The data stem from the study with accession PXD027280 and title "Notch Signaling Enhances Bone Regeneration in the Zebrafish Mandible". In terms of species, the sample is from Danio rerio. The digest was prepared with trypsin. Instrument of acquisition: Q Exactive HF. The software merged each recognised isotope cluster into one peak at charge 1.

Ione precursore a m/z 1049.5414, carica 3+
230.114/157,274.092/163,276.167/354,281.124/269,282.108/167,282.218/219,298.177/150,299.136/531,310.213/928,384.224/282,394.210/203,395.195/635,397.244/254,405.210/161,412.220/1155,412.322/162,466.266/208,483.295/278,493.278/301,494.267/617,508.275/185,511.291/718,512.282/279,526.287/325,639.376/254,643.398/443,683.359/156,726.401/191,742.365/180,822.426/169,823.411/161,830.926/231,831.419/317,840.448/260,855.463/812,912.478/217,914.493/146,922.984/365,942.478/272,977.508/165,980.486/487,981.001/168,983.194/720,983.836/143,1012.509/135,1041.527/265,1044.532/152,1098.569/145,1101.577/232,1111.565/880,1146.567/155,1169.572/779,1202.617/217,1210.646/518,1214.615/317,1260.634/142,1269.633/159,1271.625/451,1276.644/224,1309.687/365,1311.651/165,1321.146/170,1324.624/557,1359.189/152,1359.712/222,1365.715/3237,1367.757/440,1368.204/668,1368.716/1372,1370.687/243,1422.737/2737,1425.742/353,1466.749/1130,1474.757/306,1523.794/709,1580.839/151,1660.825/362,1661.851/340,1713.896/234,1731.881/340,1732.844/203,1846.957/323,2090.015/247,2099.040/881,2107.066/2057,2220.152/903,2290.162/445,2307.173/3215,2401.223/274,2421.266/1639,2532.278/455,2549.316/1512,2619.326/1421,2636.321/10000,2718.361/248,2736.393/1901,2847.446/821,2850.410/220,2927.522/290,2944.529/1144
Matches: no confident match